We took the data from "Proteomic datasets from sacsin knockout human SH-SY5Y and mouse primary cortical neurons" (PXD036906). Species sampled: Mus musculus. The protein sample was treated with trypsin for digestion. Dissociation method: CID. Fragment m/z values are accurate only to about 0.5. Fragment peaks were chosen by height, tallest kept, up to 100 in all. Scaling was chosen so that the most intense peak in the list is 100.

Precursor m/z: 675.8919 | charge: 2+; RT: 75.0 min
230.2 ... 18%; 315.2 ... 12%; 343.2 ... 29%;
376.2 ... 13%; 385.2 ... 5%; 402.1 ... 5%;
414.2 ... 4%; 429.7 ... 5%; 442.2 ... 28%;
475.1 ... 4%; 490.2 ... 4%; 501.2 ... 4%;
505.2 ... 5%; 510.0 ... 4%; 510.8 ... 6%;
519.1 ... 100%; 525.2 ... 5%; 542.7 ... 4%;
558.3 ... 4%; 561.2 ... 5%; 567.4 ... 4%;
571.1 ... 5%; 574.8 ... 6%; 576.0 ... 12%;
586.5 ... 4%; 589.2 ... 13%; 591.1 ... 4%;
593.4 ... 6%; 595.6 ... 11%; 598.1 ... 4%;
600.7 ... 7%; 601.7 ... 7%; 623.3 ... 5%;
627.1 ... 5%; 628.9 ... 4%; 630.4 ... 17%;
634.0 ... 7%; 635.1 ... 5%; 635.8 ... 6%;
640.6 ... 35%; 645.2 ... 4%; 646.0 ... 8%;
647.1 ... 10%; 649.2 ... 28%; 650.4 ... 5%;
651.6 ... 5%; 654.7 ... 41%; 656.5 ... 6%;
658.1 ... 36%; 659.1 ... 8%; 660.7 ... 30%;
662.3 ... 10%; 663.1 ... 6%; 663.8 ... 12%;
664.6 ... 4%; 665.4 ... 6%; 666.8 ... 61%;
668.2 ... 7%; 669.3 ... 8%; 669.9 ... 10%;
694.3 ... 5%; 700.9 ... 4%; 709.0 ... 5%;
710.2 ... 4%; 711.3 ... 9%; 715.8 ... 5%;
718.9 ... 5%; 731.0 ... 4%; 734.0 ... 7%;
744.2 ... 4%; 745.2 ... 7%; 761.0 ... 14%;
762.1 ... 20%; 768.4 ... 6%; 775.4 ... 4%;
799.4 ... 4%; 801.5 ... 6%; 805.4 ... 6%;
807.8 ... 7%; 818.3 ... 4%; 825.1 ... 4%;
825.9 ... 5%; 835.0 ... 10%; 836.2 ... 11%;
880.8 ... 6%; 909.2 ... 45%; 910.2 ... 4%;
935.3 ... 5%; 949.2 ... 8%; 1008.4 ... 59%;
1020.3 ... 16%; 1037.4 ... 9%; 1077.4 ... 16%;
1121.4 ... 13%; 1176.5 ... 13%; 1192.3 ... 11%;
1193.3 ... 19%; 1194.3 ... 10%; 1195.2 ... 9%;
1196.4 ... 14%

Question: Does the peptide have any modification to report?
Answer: Yes. What should be reported: a TMT 6/10/11-plex tag on the N-terminus and carbamidomethylation on C5.

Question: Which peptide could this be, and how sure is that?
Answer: [TMT6plex]-LVFSC[Carbamidomethyl]LAGVR
Match probability: 0.99

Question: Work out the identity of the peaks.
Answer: 402.1 -> y4; 762.1 -> y7 +SC[Carbamidomethyl]L; 909.2 -> y8 +F; 1008.4 -> y9 +V; 343.2 -> b1 +[TMT6plex]-L; 442.2 -> b2 +V; 589.2 -> b3 +F; 836.2 -> b5 +SC[Carbamidomethyl]; 1020.3 -> b7 +LA; 1077.4 -> b8 +G; 1176.5 -> b9 +V; 744.2 -> y7-H2O; 745.2 -> y7-NH3; 818.3 -> b5-H2O; 315.2 -> a1; 414.2 -> a2; 561.2 -> a3; 666.8 -> p-H2O²⁺; 910.2 -> y8 13C

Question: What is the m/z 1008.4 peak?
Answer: At m/z 1008.4 the ion is y9, which denotes the last 9 residues (VFSCLAGVR), charge 1+.